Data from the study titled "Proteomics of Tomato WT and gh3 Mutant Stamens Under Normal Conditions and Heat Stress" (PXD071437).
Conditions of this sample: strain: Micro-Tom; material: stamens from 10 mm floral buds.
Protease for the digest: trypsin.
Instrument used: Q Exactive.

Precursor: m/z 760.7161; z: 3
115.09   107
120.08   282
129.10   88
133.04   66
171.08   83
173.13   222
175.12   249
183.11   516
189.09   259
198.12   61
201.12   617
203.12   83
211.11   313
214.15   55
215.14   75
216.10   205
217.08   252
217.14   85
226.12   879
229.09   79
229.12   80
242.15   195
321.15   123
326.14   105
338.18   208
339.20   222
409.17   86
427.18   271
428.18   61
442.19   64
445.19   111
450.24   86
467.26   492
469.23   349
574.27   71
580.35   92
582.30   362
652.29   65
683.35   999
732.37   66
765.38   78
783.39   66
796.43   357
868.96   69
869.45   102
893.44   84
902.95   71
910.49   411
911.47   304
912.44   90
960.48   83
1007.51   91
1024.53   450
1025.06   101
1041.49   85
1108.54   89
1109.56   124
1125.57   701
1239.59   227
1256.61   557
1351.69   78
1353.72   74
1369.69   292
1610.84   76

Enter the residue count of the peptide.
19 residues.

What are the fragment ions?
175.12 (y(1)), 338.18 (y(2)), 469.23 (y(3)), 582.30 (y(4)), 683.35 (y(5)), 796.43 (y(6)), 910.49 (y(7)), 1125.57 (y(9)), 1369.69 (y(11)), 1610.84 (y(13)), 229.12 (b(2)), 445.19 (b(4)), 783.39 (b(7)), 1024.53 (b(9)), 1256.61 (b(11)), 321.15 (y(2)-NH3), 1108.54 (y(9)-NH3), 1351.69 (y(11)-H2O), 960.48 (y(16)-NH3^2+), 211.11 (b(2)-H2O), 326.14 (b(3)-H2O), 427.18 (b(4)-H2O), 652.29 (b(6)-H2O), 765.38 (b(7)-H2O), 893.44 (b(8)-H2O), 1007.51 (b(9)-NH3), 1239.59 (b(11)-NH3), 201.12 (a(2)), 189.09 (DT-CO internal), 198.12 (PQ-CO internal), 214.15 (QL-CO internal), 215.14 (LT internal), 216.10 (TN internal), 217.08 (DT internal), 226.12 (PQ internal), 229.09 (NN internal), 242.15 (QL internal), 339.20 (PQL internal), 442.19 (DTPQ internal), 467.26 (PQLQ internal), 580.35 (PQLQI internal)

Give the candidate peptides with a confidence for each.
EVDTPQLQIMTNNLTLMYR (99%)

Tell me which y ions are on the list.
y1, y2, y3, y4, y5, y6, y7, y9, y11 and y13.

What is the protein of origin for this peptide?
Polyphenol oxidase E, chloroplastic (Q08307), residues 275 to 293; number of other genes with the same peptide: 2.

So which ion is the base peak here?
m/z 683.35 is y(5): the last 5 residues (TLMYR), charge 1+.